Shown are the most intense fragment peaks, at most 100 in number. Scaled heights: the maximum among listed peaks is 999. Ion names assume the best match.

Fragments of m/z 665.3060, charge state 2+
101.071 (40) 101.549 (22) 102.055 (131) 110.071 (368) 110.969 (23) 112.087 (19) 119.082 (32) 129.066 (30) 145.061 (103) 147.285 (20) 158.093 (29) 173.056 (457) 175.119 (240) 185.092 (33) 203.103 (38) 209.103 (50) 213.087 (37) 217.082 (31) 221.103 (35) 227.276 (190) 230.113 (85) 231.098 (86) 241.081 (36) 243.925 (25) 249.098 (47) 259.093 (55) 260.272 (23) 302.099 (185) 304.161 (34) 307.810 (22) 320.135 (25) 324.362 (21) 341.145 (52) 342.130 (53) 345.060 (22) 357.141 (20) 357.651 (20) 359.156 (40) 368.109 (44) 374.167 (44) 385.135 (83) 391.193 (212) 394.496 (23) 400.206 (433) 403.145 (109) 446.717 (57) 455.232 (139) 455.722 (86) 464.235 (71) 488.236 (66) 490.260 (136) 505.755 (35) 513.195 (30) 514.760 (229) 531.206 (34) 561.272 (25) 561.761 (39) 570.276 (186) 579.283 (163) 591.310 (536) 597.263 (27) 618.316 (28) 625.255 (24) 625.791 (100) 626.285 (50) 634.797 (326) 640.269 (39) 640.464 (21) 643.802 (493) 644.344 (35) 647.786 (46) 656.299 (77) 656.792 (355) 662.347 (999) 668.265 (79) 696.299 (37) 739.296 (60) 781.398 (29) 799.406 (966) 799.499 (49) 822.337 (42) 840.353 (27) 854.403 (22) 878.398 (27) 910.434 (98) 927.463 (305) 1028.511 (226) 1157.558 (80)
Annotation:
ion	m/z
y6+	662.347
y7+	799.406
y5+	591.310
b1+	173.056
y7++	400.206
Imm-H	110.071
precursor-NH3++	656.792
y8+	927.463
y1+	175.119
y9++	514.760
y9+	1028.511
y3+	391.193
y10-H2O++	570.276
b2+	302.099
y10++	579.283
y8-H2O++	455.232
y4+	490.260
Imm-E	102.055
b3+	403.145
a1+	145.061
y8-NH3+	910.434
y8-NH3++	455.722
internal-ET	231.098
internal-TQ	230.113
b3-H2O+	385.135
y10+	1157.558
b5+	668.265
precursor-H2O++	656.299
y8++	464.235
b6+	739.296
internal-ETQ-H2O	341.145
internal-HA	209.103
y3-NH3+	374.167
b7-H2O+	822.337
internal-ETQ	359.156
Imm-Q	101.071
a5+	640.269
internal-ET-CO	203.103
internal-ET-H2O	213.087
y9-H2O++	505.755
y2+	304.161
b4+	531.206
internal-SE	217.082
b4-H2O+	513.195
y1-NH3+	158.093
y7-H2O+	781.398
b7+	840.353
Imm-R-NH3	112.087
Peptide call: [Carbamyl]-EETQHATVSER (fairly high, 90%)
Chemical formula: C52H84N18O23
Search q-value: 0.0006

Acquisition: Digest: trypsin. Peptide fragmentation: HCD.